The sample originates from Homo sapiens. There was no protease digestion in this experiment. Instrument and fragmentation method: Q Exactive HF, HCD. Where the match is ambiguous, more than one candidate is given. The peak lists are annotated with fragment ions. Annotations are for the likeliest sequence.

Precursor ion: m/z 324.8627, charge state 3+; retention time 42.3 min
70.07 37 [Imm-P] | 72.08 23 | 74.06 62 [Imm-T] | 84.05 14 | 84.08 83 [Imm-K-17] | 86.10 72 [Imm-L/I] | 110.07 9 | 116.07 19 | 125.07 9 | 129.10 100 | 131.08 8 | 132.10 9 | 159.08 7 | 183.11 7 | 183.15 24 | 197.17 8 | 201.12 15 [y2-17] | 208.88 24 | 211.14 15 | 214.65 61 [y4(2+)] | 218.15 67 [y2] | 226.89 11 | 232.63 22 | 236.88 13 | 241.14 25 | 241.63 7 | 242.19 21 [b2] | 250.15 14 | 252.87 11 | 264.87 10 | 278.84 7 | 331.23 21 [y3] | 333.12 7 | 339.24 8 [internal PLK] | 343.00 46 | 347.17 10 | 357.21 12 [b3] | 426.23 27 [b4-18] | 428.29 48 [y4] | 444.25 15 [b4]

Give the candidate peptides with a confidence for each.
KLDSTPLKA (prob. 99%)